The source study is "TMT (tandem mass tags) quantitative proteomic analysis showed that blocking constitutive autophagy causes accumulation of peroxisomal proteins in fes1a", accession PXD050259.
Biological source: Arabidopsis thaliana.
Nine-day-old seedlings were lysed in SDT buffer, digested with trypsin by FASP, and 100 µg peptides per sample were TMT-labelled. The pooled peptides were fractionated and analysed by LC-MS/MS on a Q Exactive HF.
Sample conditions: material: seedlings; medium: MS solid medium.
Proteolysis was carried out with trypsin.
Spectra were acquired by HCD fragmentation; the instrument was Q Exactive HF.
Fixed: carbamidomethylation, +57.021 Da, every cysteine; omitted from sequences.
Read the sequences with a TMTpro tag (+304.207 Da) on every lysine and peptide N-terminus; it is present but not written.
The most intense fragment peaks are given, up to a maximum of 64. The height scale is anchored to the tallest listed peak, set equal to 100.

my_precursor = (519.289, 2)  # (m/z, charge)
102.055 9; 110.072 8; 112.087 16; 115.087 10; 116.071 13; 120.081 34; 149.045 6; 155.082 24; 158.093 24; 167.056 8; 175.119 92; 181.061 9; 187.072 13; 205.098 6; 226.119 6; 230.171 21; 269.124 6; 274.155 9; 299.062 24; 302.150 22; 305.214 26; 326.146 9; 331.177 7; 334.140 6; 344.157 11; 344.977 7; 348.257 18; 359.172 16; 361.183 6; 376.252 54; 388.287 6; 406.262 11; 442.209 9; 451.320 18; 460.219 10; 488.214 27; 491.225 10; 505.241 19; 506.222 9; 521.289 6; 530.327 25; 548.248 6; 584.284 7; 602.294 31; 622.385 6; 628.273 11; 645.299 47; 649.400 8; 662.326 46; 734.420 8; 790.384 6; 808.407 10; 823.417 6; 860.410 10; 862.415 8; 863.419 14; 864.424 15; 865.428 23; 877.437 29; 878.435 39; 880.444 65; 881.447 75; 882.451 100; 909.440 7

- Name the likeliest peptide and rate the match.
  {"APGFGER": 0.98}

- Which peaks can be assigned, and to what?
  E immonium = 102.055, R-NH3 immonium = 112.087, F immonium = 120.081, y(1)-NH3+ = 158.093, y(1)+ = 175.119, internal PGF = 302.150, intact tag = 305.214, internal FGE = 334.140, y(3)-NH3+ = 344.157, a(1)+ = 348.257, internal PGFG = 359.172, y(3)+ = 361.183, b(1)+ = 376.252, internal PGFGE = 488.214, y(4)-NH3+ = 491.225, b(3)+ = 530.327, y(5)-NH3+ = 548.248, y(6)-NH3+ = 645.299, y(6)+ = 662.326, b(5)+ = 734.420

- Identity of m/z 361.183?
  m/z 361.183 is labelled y(3)+, which refers to the last 3 residues (GER), charge 1+.

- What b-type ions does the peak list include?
  b1, b3 and b5.

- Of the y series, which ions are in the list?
  y1, y3 and y6.

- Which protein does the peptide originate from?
  Chaperonin 60 subunit alpha 1, chloroplastic (CPN60A1, P21238), residues 322 to 328; it is shared, with other genes numbering 9.